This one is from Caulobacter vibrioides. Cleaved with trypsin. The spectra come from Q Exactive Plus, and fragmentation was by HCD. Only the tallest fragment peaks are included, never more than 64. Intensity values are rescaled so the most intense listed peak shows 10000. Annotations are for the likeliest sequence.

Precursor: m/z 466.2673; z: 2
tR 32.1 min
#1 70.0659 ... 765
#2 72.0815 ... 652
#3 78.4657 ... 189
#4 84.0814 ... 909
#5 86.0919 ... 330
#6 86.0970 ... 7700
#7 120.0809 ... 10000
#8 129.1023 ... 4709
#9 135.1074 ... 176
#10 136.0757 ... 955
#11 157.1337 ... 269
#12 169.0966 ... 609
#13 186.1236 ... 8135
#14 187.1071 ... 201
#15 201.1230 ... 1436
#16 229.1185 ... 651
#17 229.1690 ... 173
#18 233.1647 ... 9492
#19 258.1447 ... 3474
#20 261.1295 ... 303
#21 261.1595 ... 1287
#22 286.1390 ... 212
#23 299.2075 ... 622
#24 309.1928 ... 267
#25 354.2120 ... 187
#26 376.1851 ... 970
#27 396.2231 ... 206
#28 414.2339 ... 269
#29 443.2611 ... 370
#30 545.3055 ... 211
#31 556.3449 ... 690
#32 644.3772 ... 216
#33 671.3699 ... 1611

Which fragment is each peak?
  258.1447 y3 +PAA
  443.2611 y5 +GK
  556.3449 y6 +I
  671.3699 y7 +D
  261.1595 b2 +FI
  376.1851 b3 +D
  233.1647 a2
  169.0966 int PA
  186.1236 int GK
  201.1230 int ID-CO
  229.1185 int ID
  286.1390 int DIG
  299.2075 int IGK
  354.2120 int GKPA
  414.2339 int DIGK
  70.0659 Imm-P
  84.0814 Imm-K-NH3
  86.0970 Imm-L/I
  120.0809 Imm-F

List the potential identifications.
- FIDIGKPAA (confidence 0.95)

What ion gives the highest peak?
The annotation at m/z 120.0809 is Imm-F, which stands for the immonium ion of phenylalanine.